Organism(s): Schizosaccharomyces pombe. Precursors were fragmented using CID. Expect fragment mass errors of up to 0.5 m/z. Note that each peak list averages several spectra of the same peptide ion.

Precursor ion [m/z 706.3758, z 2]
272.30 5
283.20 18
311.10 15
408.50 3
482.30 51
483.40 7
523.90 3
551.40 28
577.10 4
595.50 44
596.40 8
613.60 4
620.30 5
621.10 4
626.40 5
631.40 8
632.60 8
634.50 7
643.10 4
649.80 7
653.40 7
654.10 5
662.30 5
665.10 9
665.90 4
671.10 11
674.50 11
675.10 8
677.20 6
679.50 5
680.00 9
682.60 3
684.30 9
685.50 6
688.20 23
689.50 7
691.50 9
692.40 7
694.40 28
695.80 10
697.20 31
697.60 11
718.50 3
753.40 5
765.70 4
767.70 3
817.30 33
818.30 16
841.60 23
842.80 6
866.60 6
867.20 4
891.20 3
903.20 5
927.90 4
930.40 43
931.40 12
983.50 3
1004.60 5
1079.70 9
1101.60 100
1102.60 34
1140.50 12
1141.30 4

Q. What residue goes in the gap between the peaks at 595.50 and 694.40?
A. The gap comes to 98.90. The residue that fits is valine (V), residue mass 99.07.

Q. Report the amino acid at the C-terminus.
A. Arginine, R.

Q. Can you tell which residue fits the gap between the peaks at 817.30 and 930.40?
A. The gap comes to 113.10. The residue that fits is leucine or isoleucine (L/I), residue mass 113.08.

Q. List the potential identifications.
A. {"M[Oxidation]YPYFVLPLPR": 0.99}

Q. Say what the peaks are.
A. y9 = 1101.60; y4 = 482.30; y5 = 595.50; b7 = 930.40; y9 iso1 = 1102.60; b6 = 817.30; parent-H2O++ = 697.20; y6 = 694.40; y9++ = 551.40; y7 = 841.60; a2 = 283.20; b6 iso1 = 818.30; b2 = 311.10; b7 iso1 = 931.40; b9 = 1140.50; y5 iso1 = 596.40; y4 iso1 = 483.40; y8 = 1004.60; b9 iso1 = 1141.30

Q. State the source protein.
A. Protein atp11, mitochondrial (atp11, P87127), residues 155 to 165.

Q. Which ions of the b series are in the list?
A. b2, b6, b7 and b9.